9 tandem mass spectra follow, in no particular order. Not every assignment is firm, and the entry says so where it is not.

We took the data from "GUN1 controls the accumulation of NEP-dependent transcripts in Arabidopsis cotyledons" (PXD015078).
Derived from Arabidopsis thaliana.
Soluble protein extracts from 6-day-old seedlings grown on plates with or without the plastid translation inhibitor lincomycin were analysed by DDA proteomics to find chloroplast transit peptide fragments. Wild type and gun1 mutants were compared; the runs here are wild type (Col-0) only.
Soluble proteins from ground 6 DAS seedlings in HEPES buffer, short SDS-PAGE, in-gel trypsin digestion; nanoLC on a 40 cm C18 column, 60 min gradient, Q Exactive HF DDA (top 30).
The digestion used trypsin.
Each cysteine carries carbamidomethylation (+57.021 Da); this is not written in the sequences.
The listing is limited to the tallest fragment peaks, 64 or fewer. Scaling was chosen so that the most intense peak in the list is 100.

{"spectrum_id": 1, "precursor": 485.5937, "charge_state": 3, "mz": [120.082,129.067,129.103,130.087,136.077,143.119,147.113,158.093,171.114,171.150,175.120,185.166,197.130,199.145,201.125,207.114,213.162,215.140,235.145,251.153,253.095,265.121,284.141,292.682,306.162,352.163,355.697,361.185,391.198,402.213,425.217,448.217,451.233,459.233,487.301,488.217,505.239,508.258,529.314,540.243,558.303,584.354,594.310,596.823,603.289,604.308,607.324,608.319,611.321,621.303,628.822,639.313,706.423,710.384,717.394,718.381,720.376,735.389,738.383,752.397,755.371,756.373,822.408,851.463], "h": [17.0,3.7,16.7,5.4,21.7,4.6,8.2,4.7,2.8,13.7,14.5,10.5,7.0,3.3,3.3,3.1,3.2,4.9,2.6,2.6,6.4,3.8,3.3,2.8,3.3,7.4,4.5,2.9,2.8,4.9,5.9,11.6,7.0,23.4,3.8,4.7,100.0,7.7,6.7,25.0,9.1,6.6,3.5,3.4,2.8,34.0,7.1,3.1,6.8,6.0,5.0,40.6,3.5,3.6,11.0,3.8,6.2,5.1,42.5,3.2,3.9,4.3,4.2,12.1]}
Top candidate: STVHDVVLVGGS[+27.9949]TR
Reliability: 0.70
Also possible: STVHDVVLVGGST[+27.9949]R - 0.20
Ions assigned (first sequence): 158.093 = y1-17; 171.150 = internal-VV-28; 175.120 = y1; 185.166 = internal-VL-28; 199.145 = internal-VV; 201.125 = internal-TV; 213.162 = internal-VL; 253.095 = internal-HD; 352.163 = internal-VHD; 391.198 = y3; 425.217 = b4; 448.217 = y4; 451.233 = internal-VHDV; 488.217 = y5-17; 505.239 = y5; 540.243 = b5; 604.308 = y6; 611.321 = a6; 621.303 = b6-18; 639.313 = b6; 710.384 = a7; 717.394 = y7; 720.376 = b7-18; 738.383 = b7; 851.463 = b8

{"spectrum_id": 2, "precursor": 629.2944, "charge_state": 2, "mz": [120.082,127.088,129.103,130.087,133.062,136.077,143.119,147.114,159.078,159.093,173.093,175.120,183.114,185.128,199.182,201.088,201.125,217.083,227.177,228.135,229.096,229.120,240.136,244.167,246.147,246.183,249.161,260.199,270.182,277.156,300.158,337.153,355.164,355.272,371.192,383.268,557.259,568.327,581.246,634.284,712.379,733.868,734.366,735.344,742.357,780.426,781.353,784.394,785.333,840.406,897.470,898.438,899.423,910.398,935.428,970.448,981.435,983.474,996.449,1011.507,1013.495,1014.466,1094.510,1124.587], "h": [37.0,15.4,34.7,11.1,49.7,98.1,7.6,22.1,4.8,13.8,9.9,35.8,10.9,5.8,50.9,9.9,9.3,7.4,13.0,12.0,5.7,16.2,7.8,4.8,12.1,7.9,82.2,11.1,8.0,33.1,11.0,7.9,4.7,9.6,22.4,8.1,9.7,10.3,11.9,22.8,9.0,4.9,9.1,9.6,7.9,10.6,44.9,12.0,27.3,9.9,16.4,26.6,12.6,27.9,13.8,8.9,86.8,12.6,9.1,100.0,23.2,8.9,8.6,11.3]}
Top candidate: YLAEFSS[+27.9949]GAER
Reliability: 0.45
Also possible: YLAEFS[+27.9949]SGAER - 0.45; something else - 0.10
Ions assigned (first sequence): 120.082 = F immonium; 136.077 = Y immonium; 175.120 = y1; 249.161 = a2; 277.156 = b2; 634.284 = y6; 781.353 = y7; 910.398 = y8; 981.435 = y9; 1094.510 = y10

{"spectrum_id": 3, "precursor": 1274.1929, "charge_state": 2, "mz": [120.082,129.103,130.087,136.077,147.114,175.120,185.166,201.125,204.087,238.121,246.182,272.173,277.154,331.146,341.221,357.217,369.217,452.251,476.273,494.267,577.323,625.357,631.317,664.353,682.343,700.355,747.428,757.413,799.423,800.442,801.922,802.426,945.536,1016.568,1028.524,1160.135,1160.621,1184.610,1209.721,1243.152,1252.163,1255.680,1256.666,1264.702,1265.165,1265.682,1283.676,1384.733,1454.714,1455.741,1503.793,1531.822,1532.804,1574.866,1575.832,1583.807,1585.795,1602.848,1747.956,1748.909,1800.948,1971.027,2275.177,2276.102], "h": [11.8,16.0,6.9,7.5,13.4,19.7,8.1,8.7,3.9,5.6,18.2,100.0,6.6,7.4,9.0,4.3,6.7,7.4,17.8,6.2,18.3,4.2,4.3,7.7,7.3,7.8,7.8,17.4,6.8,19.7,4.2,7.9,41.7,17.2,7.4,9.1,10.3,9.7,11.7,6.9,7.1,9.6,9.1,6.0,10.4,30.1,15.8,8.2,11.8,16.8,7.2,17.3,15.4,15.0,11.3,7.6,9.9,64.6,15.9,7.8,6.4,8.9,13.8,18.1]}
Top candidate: no reliable match

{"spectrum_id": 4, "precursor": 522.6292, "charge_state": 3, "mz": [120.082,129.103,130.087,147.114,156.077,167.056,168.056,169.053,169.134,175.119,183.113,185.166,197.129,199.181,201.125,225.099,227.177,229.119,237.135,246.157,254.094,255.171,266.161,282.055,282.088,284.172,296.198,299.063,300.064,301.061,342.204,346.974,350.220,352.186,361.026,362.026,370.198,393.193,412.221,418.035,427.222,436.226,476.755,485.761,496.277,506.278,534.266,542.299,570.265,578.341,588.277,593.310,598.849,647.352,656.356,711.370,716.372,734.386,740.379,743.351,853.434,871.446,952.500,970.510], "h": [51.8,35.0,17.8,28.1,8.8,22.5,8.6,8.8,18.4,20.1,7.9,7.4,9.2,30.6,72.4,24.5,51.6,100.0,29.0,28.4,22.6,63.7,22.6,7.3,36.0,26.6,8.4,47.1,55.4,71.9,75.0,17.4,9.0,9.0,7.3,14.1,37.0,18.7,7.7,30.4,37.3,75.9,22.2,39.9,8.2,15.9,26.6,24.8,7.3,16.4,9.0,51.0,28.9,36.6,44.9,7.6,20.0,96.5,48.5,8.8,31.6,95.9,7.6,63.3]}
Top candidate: [+27.9949]-LLDLIVHSLYSHK
Reliability: 0.75
Also possible: something else - 0.25
Ions assigned: 129.103 = y1-18; 130.087 = y1-17; 147.114 = y1; 183.113 = internal-SL-18; 201.125 = internal-SL; 225.099 = internal-HS; 227.177 = a2; 229.119 = internal-LD; 237.135 = internal-VH; 255.171 = b2; 266.161 = y2-18; 284.172 = y2; 342.204 = a3; 350.220 = internal-IVH; 352.186 = b3-18; 370.198 = b3; 427.222 = y7-18^2; 436.226 = y7^2; 476.755 = y8-18^2; 485.761 = y8^2; 534.266 = y4; 542.299 = y9^2; 598.849 = y10^2; 647.352 = y5; 656.356 = y11^2; 716.372 = y6-18; 734.386 = y6; 853.434 = y7-18; 871.446 = y7; 952.500 = y8-18; 970.510 = y8

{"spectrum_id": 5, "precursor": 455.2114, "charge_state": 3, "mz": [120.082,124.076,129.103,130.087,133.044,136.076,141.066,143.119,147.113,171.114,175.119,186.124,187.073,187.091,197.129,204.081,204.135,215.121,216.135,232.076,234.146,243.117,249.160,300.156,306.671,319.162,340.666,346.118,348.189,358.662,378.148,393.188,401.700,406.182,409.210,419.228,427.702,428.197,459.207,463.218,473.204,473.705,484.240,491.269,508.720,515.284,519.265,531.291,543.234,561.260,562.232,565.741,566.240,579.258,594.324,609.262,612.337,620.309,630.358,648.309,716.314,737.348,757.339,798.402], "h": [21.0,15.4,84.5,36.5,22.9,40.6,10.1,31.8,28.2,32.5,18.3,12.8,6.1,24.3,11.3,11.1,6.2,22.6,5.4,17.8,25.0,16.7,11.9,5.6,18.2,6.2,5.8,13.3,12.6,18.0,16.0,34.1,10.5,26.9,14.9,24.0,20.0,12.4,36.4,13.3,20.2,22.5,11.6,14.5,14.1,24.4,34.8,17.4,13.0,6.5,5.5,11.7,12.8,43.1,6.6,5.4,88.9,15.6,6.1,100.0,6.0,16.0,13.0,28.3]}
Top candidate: unassigned

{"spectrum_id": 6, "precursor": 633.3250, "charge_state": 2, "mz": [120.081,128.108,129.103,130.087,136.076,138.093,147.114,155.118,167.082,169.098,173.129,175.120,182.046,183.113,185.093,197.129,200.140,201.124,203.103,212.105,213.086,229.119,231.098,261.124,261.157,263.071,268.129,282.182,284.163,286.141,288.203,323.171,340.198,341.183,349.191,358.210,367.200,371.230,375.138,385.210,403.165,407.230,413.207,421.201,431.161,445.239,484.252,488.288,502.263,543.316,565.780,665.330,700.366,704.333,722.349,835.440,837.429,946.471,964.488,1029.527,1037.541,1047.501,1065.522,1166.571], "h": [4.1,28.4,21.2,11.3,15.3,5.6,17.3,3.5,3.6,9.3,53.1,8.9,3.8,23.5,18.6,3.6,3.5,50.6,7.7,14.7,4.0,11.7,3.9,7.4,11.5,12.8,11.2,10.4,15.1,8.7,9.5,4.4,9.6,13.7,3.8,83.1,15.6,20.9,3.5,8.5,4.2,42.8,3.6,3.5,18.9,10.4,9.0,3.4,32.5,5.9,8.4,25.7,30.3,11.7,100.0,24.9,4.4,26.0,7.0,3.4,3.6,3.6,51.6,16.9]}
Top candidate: VTTT[+27.9949]IGYGSPNK
Reliability: 0.90
Ions assigned: 129.103 = y1-18; 130.087 = y1-17; 136.076 = Y immonium; 147.114 = y1; 167.082 = internal-SP-18; 173.129 = a2; 183.113 = b2-18; 185.093 = internal-SP; 201.124 = b2; 203.103 = internal-TT; 212.105 = internal-PN; 213.086 = internal-TT[+27.9949]-18; 231.098 = internal-TT[+27.9949]; 261.157 = y2; 284.163 = b3-18; 340.198 = y3-18; 341.183 = y3-17; 358.210 = y3; 413.207 = b4-18; 445.239 = y4; 484.252 = y5-18; 502.263 = y5; 665.330 = y6; 704.333 = y7-18; 722.349 = y7; 835.440 = y8; 946.471 = y9-18; 964.488 = y9; 1047.501 = y10-18; 1065.522 = y10; 1166.571 = y11

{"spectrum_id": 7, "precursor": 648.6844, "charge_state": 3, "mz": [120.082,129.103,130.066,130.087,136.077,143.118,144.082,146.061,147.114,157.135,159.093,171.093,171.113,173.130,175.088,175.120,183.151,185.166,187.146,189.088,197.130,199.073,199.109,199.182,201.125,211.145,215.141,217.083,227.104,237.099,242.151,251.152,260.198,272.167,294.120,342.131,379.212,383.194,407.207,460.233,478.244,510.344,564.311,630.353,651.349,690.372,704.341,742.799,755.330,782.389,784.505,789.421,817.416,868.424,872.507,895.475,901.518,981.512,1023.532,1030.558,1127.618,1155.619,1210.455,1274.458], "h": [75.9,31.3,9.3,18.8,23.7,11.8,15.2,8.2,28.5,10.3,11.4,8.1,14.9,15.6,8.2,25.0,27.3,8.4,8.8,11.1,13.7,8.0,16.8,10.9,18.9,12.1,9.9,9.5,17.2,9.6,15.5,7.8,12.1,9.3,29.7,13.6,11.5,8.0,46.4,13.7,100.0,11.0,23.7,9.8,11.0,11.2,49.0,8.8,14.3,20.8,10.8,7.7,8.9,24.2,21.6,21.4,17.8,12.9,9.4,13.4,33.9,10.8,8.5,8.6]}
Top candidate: [+27.9949]-AHGLAPEIPEDLYHLIK
Reliability: 0.90
Ions assigned: 129.103 = y1-18; 130.087 = y1-17; 136.077 = Y immonium; 147.114 = y1; 187.146 = y3^2; 237.099 = b2; 242.151 = internal-GLA; 260.198 = y2; 294.120 = b3; 342.131 = internal-PED; 379.212 = a4; 407.207 = b4; 460.233 = b5-18; 478.244 = b5; 510.344 = y4; 564.311 = y9^2; 704.341 = b7; 817.416 = b8; 901.518 = y7; 1030.558 = y8; 1127.618 = y9

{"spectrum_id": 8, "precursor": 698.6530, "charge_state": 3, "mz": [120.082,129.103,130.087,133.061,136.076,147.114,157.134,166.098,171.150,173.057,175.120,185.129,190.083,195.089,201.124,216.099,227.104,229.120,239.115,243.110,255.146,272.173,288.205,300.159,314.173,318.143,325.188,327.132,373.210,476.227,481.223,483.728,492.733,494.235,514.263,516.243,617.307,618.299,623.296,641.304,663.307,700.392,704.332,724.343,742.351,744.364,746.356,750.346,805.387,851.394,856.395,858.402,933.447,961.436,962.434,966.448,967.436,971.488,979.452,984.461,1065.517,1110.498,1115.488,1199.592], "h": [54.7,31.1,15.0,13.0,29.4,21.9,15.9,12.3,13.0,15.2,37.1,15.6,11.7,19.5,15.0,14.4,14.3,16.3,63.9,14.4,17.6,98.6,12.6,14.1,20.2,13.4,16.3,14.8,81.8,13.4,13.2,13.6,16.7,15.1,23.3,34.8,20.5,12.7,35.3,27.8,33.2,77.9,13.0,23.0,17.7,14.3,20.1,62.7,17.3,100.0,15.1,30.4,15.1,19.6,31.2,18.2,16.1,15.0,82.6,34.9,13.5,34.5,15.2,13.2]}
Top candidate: HTPGTFTNQMQTSFS[+27.9949]EPR
Reliability: 0.85
Also possible: something else - 0.15
Ions assigned: 120.082 = F immonium; 175.120 = y1; 216.099 = internal-TN; 227.104 = internal-EP; 239.115 = b2; 243.110 = internal-NQ; 255.146 = y2-17; 272.173 = y2; 476.227 = b5-18; 481.223 = y8-18^2; 483.728 = b9-18^2; 492.733 = b9^2; 494.235 = b5; 516.243 = y4; 623.296 = b6-18; 641.304 = b6; 663.307 = y5; 724.343 = b7-18; 742.351 = b7; 750.346 = y6; 851.394 = y7; 856.395 = b8; 961.436 = y8-18; 962.434 = y8-17; 966.448 = b9-18; 967.436 = b9-17; 979.452 = y8; 984.461 = b9; 1110.498 = y9; 1115.488 = b10

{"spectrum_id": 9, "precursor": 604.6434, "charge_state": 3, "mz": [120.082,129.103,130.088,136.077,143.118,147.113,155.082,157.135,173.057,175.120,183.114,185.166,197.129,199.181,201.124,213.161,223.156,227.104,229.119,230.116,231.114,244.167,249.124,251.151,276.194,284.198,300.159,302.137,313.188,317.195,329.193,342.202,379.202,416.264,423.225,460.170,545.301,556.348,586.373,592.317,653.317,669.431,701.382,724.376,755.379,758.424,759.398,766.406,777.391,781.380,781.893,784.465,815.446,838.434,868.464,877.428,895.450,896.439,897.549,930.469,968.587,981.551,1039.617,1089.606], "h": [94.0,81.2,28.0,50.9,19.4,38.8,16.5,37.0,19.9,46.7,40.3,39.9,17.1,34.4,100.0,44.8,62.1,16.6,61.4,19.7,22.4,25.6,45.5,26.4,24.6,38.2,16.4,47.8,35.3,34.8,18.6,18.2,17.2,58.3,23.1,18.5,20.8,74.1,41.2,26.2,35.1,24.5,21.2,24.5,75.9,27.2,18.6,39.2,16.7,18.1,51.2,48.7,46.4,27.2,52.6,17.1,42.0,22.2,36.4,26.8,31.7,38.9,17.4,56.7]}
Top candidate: VLAICGPGNN[+0.9840]GGDGLVAAR
Reliability: 0.90
Ions assigned: 175.120 = y1; 185.166 = a2; 213.161 = b2; 284.198 = b3; 317.195 = y3; 416.264 = y4; 586.373 = y6; 758.424 = y8; 815.446 = y9; 930.469 = y10